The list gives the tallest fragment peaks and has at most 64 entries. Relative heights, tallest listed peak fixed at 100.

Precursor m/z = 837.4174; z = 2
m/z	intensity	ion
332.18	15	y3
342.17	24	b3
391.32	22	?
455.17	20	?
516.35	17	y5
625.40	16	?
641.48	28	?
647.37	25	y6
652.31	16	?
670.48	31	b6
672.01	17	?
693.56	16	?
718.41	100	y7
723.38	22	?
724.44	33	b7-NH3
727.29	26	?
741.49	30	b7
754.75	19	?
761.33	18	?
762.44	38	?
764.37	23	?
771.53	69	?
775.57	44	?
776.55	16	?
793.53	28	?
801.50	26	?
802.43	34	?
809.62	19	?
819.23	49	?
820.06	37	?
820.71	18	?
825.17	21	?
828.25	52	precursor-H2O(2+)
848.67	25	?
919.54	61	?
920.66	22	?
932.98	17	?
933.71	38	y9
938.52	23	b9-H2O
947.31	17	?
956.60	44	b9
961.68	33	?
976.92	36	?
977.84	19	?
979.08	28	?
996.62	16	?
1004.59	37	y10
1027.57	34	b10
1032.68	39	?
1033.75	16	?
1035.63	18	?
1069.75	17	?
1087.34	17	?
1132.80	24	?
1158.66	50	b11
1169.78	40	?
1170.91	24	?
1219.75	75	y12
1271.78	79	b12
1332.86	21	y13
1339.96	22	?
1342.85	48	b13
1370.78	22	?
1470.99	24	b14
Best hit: NNILSQASQAMLAQAN (very strong, 99%)
Modified residues: none | Formula: C68H116N22O25S | Backbone bonds with an ion: 10 of 15 | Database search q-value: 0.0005 | Protein match: Flagellin (hag, P02968) | Neutral mass: 1672.820 Da | Order not fixed by the main ion series: N1-I3, S5-Q6, S8-Q9, A15-N16

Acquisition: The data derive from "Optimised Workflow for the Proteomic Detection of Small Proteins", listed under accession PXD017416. The sample was prepared from Bacillus subtilis subsp. subtilis str. 168. Proteins were subjected to digestion with trypsin. Peptide fragmentation: CID. Fragment masses are of low resolution, good to about 0.5 m/z.